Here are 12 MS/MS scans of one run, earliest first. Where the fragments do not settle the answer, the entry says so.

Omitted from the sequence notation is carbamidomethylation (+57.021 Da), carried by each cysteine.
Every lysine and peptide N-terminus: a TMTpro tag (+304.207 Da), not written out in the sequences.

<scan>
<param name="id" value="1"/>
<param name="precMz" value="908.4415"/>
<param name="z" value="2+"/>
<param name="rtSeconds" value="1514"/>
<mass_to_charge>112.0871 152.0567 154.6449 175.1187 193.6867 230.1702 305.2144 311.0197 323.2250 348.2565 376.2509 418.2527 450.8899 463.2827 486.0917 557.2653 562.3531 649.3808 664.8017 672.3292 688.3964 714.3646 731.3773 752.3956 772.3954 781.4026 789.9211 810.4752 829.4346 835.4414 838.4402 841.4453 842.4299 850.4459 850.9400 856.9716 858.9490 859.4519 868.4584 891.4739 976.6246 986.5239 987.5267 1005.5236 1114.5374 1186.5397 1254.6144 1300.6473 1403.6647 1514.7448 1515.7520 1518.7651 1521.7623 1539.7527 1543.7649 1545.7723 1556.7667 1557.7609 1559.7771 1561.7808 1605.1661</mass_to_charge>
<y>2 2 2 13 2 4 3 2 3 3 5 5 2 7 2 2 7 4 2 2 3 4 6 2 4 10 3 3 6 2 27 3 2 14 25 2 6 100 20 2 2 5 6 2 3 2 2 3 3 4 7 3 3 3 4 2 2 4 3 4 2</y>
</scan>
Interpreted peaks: precursor-H3PO4++ 13C at 859.45; y1 at 175.12; b3 at 562.35; b2 at 463.28; precursor-H3PO4++ at 858.95; b8-H3PO4 13C at 987.53; y6 at 731.38; b1 at 376.25; y3 at 418.25; b8-H3PO4 at 986.52; b4 at 649.38; a1 at 348.26; intact tag at 305.21; b5-H2O at 688.40; y12-H3PO4 at 1254.61; imm. R-NH3 at 112.09
Peptide candidates:
1) ASVSGPNS(+79.97)PSESRR with an M+1 precursor [fairly confident, 90%]
Backbone bonds with an ion: 7 of 13 | Precursor neutral mass: 1814.868 Da (M+1 peak)

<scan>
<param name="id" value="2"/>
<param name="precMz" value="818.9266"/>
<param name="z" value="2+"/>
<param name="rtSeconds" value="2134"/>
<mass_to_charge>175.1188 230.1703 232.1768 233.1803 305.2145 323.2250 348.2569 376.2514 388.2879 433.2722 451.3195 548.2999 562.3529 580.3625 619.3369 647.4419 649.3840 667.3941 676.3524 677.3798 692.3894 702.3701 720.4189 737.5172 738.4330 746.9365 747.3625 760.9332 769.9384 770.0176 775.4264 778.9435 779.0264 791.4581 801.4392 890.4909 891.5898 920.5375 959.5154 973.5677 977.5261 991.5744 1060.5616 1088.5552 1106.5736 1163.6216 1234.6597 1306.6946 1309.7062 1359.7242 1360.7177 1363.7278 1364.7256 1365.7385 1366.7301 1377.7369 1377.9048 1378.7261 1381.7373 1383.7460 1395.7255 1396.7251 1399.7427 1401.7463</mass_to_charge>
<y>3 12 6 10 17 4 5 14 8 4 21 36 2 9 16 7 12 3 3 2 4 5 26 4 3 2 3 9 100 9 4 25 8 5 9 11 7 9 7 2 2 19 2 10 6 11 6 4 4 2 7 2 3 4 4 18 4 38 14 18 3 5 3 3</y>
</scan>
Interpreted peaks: precursor-H3PO4++ at 769.94; b3 at 548.30; y4-H3PO4 at 720.42; y1 at 451.32; y7-H3PO4 at 991.57; intact tag at 305.21; b4 at 619.34; b1 at 376.25; y3-H3PO4 at 649.38; b7 at 890.49; y9-H3PO4 at 1163.62; b9-H3PO4 at 1088.56; y6-H3PO4 at 920.54; y2 at 580.36; b6-H2O at 801.44; b8-H3PO4 at 959.52; a1 at 348.26; b5-H2O at 702.37; b2 at 433.27; y3 at 747.36; y2-H2O at 562.35
Peptide candidates:
1) AGDATVAS(+79.97)EK [confident, 98%]
Mass error: +1.2 ppm | Backbone bonds with an ion: 7 of 9 | Precursor neutral mass: 1635.839 Da | Cleavage: one end was not made by the enzyme

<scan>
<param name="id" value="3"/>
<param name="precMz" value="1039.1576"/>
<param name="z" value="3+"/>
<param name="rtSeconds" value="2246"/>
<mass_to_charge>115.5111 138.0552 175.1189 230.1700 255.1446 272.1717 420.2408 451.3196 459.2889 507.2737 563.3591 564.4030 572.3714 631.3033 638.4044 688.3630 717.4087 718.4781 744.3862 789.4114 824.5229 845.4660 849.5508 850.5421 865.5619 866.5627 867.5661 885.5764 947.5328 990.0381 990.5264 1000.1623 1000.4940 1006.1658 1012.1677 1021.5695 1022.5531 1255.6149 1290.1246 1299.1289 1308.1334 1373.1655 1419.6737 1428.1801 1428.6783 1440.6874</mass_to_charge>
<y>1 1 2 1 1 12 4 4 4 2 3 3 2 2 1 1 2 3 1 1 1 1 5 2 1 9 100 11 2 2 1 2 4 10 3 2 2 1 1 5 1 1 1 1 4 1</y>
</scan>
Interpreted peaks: y2 at 272.17; b1 at 420.24; b2 at 507.27; y1 at 175.12; b4 at 717.41; y7 at 789.41; b5 at 845.47; y2-NH3 at 255.14; b23-H3PO4++ at 1308.13; y6 at 688.36
Peptide candidates:
1) DSPLQGS(+79.97)GQQNSQAGQRNSTSSIEPR with an M+2 precursor [doubtful, 30%]
2) DSPLQGSGQQNSQAGQRNS(+79.97)TSSIEPR with an M+2 precursor [doubtful, 25%]
3) DSPLQGSGQQNS(+79.97)QAGQRNSTSSIEPR with an M+2 precursor [doubtful, 15%]
Precursor neutral mass: 3114.451 Da (M+2 peak)

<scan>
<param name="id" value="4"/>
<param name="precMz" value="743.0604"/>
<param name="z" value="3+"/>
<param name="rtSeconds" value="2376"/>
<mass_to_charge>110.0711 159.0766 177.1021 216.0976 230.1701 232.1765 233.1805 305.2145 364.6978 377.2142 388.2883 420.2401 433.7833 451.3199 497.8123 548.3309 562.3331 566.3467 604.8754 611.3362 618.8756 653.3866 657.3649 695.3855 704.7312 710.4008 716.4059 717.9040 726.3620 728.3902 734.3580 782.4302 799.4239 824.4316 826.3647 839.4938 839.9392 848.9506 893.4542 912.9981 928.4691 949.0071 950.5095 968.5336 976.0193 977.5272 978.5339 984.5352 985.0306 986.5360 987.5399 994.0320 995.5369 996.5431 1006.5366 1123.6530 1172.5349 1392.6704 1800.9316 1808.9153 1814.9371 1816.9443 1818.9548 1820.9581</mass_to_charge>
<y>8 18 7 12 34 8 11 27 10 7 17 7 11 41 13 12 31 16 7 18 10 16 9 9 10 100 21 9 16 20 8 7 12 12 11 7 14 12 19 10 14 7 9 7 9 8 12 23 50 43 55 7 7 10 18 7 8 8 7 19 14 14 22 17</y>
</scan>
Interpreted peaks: precursor-H3PO4+++ at 710.40; y1 at 451.32; b4++ at 562.33; intact tag at 305.21; y5-H3PO4 at 893.45; y6-H3PO4 at 1006.54; b6-H3PO4++ at 653.39; y2 at 566.35; b9-H3PO4++ at 839.94; b3++ at 497.81; y2-H2O at 548.33; y4 at 824.43; b2++ at 433.78; b5++ at 618.88; y3 at 695.39; b7-H3PO4++ at 717.90; y9-H3PO4 at 1392.67; b4 at 1123.65; b8-H3PO4++ at 782.43
Peptide candidates:
1) KEQELS(+79.97)EEDK [confident, 99%]
Mass error: -0.4 ppm | Backbone bonds with an ion: 8 of 9 | Precursor neutral mass: 2226.159 Da | Cleavage: one end was not made by the enzyme

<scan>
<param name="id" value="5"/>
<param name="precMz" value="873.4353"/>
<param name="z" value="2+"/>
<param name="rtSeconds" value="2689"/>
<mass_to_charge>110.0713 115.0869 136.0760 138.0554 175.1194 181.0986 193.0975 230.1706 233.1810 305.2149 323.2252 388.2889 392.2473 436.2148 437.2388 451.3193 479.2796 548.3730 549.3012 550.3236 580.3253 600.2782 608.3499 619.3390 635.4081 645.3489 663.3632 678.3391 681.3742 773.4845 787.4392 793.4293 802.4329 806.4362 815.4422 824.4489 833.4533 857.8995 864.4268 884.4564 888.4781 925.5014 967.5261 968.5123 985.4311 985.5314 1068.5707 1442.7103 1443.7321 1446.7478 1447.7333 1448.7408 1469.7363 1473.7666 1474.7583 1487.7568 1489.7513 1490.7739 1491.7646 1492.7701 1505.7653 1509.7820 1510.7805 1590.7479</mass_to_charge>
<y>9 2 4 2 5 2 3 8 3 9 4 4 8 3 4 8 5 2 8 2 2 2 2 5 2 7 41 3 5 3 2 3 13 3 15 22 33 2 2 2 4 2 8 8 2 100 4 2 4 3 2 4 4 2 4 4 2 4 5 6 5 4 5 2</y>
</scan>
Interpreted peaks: y9 at 985.53; b4-H3PO4 at 663.36; precursor-H3PO4++ at 824.45; intact tag at 305.21; y9-H2O at 967.53; y5 at 549.30; b1 at 392.25; y9-NH3 at 968.51; b2 at 479.28; y1 at 175.12; internal PPIE at 437.24; b12-H3PO4 13C at 1474.76; y8 at 888.48; y10-H3PO4 at 1068.57; y4 at 436.21; y6 at 678.34; b12-H3PO4 at 1473.77; b3 at 580.33; precursor-H2O++ at 864.43; internal PPIEI at 550.32
Peptide candidates:
1) SSTT(+79.97)PPIEISSSR [confident, 99%]
Mass error: -0.5 ppm | Backbone bonds with an ion: 9 of 12 | Precursor neutral mass: 1744.856 Da | Cleavage: one end was not made by the enzyme

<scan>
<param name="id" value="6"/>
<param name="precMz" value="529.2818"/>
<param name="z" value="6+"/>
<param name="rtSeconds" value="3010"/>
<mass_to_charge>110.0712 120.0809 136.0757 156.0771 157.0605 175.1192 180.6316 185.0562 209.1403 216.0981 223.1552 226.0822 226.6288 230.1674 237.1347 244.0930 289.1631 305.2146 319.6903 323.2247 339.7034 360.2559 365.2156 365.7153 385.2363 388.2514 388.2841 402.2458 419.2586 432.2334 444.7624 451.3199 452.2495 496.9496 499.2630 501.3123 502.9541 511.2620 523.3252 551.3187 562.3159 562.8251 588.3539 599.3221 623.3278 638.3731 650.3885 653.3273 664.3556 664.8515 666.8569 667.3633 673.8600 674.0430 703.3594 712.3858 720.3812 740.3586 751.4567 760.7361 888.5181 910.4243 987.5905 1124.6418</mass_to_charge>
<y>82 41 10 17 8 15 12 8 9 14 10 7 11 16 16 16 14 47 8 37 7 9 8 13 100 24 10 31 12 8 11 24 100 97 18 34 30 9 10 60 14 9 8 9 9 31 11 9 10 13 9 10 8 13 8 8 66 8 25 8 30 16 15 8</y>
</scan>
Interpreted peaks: imm. H at 110.07; intact tag at 305.21; y5 at 501.31; y6 at 638.37; y4 at 402.25; y8 at 888.52; y7 at 751.46; internal VYHV at 499.26; y1 at 175.12; y9 at 987.59; y3 at 289.16; y8++ at 444.76; imm. Y at 136.08; y10++ at 562.83; y10 at 1124.64; y6++ at 319.69
Peptide candidates:
1) YRMVVNEGSDGGQSVYHVHLHVLGGR [fairly confident, 90%]
Mass error: +9.7 ppm | Backbone bonds with an ion: 9 of 25 | Precursor neutral mass: 3169.647 Da | Cleavage: one end was not made by the enzyme

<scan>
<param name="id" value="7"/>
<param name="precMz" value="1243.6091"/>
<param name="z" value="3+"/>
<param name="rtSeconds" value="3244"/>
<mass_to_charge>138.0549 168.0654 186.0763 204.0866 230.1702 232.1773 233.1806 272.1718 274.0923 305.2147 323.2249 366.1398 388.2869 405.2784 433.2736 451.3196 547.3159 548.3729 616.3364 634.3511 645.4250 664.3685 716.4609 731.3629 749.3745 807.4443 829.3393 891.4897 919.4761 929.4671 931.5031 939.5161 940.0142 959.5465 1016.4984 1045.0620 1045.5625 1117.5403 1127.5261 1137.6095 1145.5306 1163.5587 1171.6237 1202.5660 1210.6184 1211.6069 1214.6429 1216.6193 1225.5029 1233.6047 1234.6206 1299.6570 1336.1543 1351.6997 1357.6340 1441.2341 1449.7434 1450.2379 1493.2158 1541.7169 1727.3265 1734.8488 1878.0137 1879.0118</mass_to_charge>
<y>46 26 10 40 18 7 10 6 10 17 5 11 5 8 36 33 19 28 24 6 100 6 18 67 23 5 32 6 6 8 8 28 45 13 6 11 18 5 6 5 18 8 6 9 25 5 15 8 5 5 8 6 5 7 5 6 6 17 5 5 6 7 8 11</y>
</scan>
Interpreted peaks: y3 at 645.43; b4-H3PO4 at 731.36; y14++ 13C at 940.01; b1 at 433.27; y1 at 451.32; b4 at 829.34; y14++ at 939.52; y2 at 548.37; b3-H3PO4 at 616.34; b2 at 547.32; b8-H3PO4 at 1145.53; y16++ 13C at 1045.56; y4 at 716.46; y25++ 13C at 1450.24; intact tag at 305.21; y6 at 959.55; y14 13C at 1879.01; y16++ at 1045.06; b9-H3PO4 at 1202.57; b6-H3PO4 at 929.47; y14 at 1878.01; a1 at 405.28; y25-NH3++ at 1441.23; b7-H3PO4 at 1016.50; y9++ at 664.37; y8 at 1171.62; y25++ at 1449.74; b8-H2O at 1225.50
Peptide candidates:
1) QNS(+79.97)DPTSEGPGPSPNPPAWVRPDNEAPPK with an M+2 precursor [tentative, 45%]
2) QNS(+79.97)DPTSEGPGPSPN(+0.98)PPAWVRPDNEAPPK with an M+1 precursor [doubtful, 20%]
3) QNSDPTSEGPGPS(+79.97)PNPPAWVRPDNEAPPK with an M+2 precursor [doubtful, 15%]
4) QNSDPT(+79.97)SEGPGPSPNPPAWVRPDNEAPPK with an M+2 precursor [doubtful, 10%]
Precursor neutral mass: 3727.805 Da (M+2 peak)

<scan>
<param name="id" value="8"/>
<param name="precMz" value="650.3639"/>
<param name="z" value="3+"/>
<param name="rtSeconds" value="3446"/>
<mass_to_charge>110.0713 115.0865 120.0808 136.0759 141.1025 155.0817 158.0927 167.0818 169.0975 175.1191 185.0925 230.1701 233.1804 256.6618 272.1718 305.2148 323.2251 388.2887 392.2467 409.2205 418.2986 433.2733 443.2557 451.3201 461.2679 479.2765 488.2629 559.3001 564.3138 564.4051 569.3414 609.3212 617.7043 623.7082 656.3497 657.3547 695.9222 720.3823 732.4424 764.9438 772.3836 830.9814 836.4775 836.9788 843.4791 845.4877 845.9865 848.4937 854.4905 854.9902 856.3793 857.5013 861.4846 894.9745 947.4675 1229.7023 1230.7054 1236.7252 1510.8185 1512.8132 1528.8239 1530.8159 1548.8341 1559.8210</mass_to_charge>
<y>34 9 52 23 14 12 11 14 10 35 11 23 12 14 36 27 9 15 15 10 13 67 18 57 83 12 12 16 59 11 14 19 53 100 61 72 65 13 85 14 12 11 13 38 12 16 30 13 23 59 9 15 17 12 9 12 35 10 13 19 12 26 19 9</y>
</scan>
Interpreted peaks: y6 at 732.44; b2-H3PO4 at 461.27; y9++ at 695.92; precursor-H3PO4+++ at 617.70; imm. F at 120.08; y1 at 175.12; intact tag at 305.21; b5++ at 609.32; y7 at 861.48; b1 at 392.25; y7-H2O at 843.48; y1-NH3 at 158.09; y3 at 409.22
Peptide candidates:
1) SS(+79.97)PKEPLLFSR [confident, 99%]
Mass error: +1.0 ppm | Backbone bonds with an ion: 6 of 10 | Precursor neutral mass: 1948.070 Da | Cleavage: one end was not made by the enzyme

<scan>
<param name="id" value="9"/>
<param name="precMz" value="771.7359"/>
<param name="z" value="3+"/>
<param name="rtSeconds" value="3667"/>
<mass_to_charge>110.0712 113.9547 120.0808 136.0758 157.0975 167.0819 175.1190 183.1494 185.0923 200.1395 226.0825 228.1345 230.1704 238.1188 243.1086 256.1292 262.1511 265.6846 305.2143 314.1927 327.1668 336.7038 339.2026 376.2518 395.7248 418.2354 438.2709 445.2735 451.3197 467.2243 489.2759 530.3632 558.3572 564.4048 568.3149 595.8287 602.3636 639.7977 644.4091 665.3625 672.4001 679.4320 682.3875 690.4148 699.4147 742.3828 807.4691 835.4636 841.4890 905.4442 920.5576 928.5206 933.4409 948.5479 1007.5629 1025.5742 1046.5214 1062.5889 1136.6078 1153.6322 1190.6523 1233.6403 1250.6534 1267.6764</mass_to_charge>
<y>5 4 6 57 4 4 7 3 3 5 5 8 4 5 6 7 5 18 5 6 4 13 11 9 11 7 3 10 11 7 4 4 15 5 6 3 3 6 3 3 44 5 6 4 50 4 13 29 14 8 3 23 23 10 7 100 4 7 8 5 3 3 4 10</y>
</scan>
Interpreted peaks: y10 at 1025.57; imm. Y at 136.08; y6 at 699.41; b4-H3PO4 at 672.40; b5-H3PO4 at 835.46; y9 at 928.52; b5 at 933.44; b3-H3PO4 at 558.36; y8 at 841.49; internal PLQ at 339.20; y12 at 1267.68; b2-H3PO4 at 445.27; b6-H3PO4 at 948.55; b1 at 376.25; internal LN at 228.13; y11-NH3 at 1136.61; a5 at 905.44; b7-H3PO4 at 1062.59; y1 at 175.12; internal PSA at 256.13; y10-H2O at 1007.56; y11-H2O++ at 568.31; y6-NH3 at 682.39; internal NQ at 243.11; internal PSA-H2O at 238.12; y11 at 1153.63; internal LN-CO at 200.14; intact tag at 305.21; y2 at 262.15; b6 at 1046.52; y4 at 489.28; y12-NH3 at 1250.65; internal PSAA at 327.17; internal PS-H2O at 167.08; internal PS-CO at 157.10; internal PS at 185.09; internal PLQV at 438.27; b8-H3PO4 at 1190.65; y5 at 602.36
Peptide candidates:
1) AS(+79.97)LNYLNQPSAAPLQVSR [confident, 99%]
Mass error: +0.4 ppm | Backbone bonds with an ion: 12 of 17 | Precursor neutral mass: 2312.186 Da | Cleavage: one end was not made by the enzyme

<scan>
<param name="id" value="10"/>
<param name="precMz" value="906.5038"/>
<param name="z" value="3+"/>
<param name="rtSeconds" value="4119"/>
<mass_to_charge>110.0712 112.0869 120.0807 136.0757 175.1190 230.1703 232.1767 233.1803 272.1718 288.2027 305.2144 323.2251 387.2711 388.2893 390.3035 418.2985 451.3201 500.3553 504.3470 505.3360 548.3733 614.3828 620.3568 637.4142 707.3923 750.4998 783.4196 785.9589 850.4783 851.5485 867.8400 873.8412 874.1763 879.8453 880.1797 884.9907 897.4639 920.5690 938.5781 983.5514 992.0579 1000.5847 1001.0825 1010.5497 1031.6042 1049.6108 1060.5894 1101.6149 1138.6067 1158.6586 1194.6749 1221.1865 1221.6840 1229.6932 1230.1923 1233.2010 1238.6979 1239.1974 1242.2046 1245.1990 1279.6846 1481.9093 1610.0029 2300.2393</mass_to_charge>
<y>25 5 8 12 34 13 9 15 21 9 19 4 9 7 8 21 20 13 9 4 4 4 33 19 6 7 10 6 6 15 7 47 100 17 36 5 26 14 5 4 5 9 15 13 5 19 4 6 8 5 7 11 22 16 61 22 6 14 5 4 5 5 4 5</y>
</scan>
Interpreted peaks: precursor-H3PO4+++ 13C at 874.18; precursor-H3PO4+++ at 873.84; y1 at 175.12; b3 at 620.36; b5 at 897.46; imm. H at 110.07; b1 at 418.30; y5 at 637.41; intact tag at 305.21; y9-H3PO4 at 1049.61; y7 at 851.55; y14-H3PO4++ 13C at 1001.08; y8-H3PO4 at 920.57; y4 at 500.36; b6 at 1010.55; imm. Y at 136.08; b4 at 783.42; y14-H3PO4++ at 1000.58; y2 at 288.20; y3 at 387.27; a1 at 390.30; b7 at 1138.61; y6 at 750.50; y16-H3PO4++ at 1101.61; b8++ at 785.96; b9++ at 850.48; b10-H3PO4++ at 884.99; y10-H3PO4 at 1481.91; b12-H3PO4++ at 992.06; imm. R-NH3 at 112.09; b13-H3PO4++ at 1060.59; b2 at 505.34
Peptide candidates:
1) LSDYNIQKES(+79.97)TLHLVLR [confident, 99%]
Mass error: +3.1 ppm | Backbone bonds with an ion: 16 of 16 | Precursor neutral mass: 2716.490 Da | Cleavage: one end was not made by the enzyme

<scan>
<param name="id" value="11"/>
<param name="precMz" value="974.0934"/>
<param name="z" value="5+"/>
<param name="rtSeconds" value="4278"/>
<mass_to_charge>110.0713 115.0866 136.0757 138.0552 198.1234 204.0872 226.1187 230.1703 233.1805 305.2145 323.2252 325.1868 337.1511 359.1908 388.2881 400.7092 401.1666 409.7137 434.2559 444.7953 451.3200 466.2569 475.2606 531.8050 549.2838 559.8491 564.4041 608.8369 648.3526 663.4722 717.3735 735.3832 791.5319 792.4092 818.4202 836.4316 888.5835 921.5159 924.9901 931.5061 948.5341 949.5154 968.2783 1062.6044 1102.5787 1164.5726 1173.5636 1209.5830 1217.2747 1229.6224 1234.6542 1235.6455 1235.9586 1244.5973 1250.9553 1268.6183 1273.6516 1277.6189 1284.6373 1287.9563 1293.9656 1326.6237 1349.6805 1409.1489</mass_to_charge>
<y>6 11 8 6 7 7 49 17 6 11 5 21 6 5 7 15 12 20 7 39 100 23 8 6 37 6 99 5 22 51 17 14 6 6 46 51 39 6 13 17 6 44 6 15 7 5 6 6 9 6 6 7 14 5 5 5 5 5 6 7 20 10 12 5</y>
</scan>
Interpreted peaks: y1 at 451.32; y2 at 564.40; y3 at 663.47; b5 at 836.43; internal PQ at 226.12; b5-H2O at 818.42; b6 at 949.52; y5++ at 444.80; y5 at 888.58; b2 at 549.28; b3 at 648.35; internal PQV at 325.19; b4-H2O at 717.37; b6-H2O at 931.51; b7 at 1062.60; b4 at 735.38; b10 at 1349.68; internal IGDD at 401.17; intact tag at 305.21; internal PQ-CO at 198.12; b1 at 434.26; b9 at 1234.65; y4 at 791.53; a6 at 921.52
Peptide candidates:
1) EDVSTLIGDDLAS(+79.97)CKDETDESSKEETEPQVLK with an M+2 precursor [doubtful, 30%]
2) EDVSTLIGDDLASCKDETDES(+79.97)SKEETEPQVLK with an M+2 precursor [doubtful, 25%]
3) EDVSTLIGDDLASCKDETDESS(+79.97)KEETEPQVLK with an M+2 precursor [doubtful, 20%]
4) EDVSTLIGDDLASCKDETDESSKEET(+79.97)EPQVLK with an M+2 precursor [doubtful, 15%]
Precursor neutral mass: 4865.431 Da (M+2 peak)

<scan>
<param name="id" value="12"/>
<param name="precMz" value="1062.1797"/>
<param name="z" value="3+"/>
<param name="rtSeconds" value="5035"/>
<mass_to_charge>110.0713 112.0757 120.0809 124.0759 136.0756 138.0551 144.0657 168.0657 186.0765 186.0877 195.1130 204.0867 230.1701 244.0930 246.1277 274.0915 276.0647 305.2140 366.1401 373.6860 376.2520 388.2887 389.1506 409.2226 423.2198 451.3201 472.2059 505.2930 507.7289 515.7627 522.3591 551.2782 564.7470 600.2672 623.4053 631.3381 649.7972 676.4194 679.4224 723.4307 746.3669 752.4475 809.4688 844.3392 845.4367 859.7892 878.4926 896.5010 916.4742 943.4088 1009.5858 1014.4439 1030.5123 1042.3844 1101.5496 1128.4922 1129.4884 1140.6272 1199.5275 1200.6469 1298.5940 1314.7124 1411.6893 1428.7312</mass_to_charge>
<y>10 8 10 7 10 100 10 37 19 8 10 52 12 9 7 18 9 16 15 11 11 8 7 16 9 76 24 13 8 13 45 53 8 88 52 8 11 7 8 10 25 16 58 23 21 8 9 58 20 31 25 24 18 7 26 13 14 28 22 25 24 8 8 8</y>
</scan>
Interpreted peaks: y1 at 451.32; y5 at 809.47; y6 at 896.50; y3 at 623.41; y2 at 522.36; b6 at 943.41; y8 at 1140.63; b9-H3PO4 at 1101.55; b5-H3PO4 at 746.37; y7 at 1009.59; b10 at 1298.59; b7 at 1014.44; b5 at 844.34; b9 at 1199.53; b6-H3PO4 at 845.44; b7-H3PO4 at 916.47; b8-H3PO4 at 1030.51; y4 at 752.45; intact tag at 305.21; b8 13C at 1129.49; b8 at 1128.49; b2 at 505.29; b1 at 376.25; internal DGA at 244.09; internal DC at 276.06; y6-H2O at 878.49; internal AN at 186.09; b4-H3PO4 at 631.34; b11 at 1411.69; b12-H3PO4 at 1428.73; internal DCI at 389.15
Peptide candidates:
1) AEGS(+79.97)DVANAVLDGADCIMLSGETAK with an M+2 precursor [confident, 99%]
Backbone bonds with an ion: 17 of 24 | Precursor neutral mass: 3183.517 Da (M+2 peak)

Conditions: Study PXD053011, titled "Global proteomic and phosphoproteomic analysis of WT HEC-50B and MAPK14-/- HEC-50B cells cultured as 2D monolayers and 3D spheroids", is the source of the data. The sample was obtained from Homo sapiens. The study asks how 3D spheroid culture, which mimics malignant peritoneal effusion, changes the proteome and phosphoproteome of high grade endometrial carcinoma cells, and whether the kinase MAPK14 (p38a) is needed for these changes. Wild type and MAPK14 knockout HEC-50B cells were grown as 2D monolayers or 3D spheroids for 12 days in biological triplicate, then TMTpro 16plex labelled and pooled. These runs are the phosphopeptide-enriched fractions of the pooled plex. The protease here was trypsin. Which instrument and fragmentation? Orbitrap Exploris 480 and HCD.